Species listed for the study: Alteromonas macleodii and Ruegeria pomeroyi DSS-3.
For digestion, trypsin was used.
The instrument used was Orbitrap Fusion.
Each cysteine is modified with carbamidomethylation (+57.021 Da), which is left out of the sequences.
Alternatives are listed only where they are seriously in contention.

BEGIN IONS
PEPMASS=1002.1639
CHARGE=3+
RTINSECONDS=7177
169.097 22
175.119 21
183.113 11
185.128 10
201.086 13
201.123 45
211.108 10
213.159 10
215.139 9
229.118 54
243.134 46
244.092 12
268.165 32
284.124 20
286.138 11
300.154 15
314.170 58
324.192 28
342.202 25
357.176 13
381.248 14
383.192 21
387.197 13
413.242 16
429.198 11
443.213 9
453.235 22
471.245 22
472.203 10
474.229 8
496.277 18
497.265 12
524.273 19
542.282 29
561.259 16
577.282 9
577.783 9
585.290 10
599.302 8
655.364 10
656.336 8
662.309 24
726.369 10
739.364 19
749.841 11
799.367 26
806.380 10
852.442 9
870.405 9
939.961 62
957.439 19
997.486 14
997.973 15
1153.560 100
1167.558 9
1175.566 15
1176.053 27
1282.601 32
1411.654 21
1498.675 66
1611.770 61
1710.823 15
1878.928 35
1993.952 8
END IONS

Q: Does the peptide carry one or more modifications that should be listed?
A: Nope.

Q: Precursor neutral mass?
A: First m/z − 1.00728, then × 3: 3003.470 Da.

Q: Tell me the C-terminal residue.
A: Arginine, written R.

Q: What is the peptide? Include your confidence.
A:
1) EVLEALGDALDPAVLSEEPVSAHTSSPDR (0.99)

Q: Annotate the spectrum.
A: 175.119: y1 | 387.197: y3 | 474.229: y4 | 561.259: y5 | 662.309: y6 | 799.367: y7 | 870.405: y8 | 957.439: y9 | 1153.560: y11 | 577.282: y11^2 | 1282.601: y12 | 1411.654: y13 | 1498.675: y14 | 749.841: y14^2 | 1611.770: y15 | 806.380: y15^2 | 1710.823: y16 | 1878.928: y18 | 939.961: y18^2 | 1993.952: y19 | 997.486: y19^2 | 1175.566: y23^2 | 229.118: b2 | 342.202: b3 | 471.245: b4 | 542.282: b5 | 655.364: b6 | 211.108: b2-H2O | 324.192: b3-H2O | 453.235: b4-H2O | 524.273: b5-H2O | 201.123: a2 | 169.097: int. PA | 185.128: int. AL | 201.086: int. EA | 213.159: int. VL | 215.139: int. LE-CO | 243.134: int. LE | 244.092: int. GDA | 268.165: int. PAV | 284.124: int. DPA | 286.138: int. LGD | 300.154: int. DAL | 314.170: int. LEA | 357.176: int. ALGD | 381.248: int. PAVL | 383.192: int. DPAV | 413.242: int. VLEA | 577.783: y11^2 M+1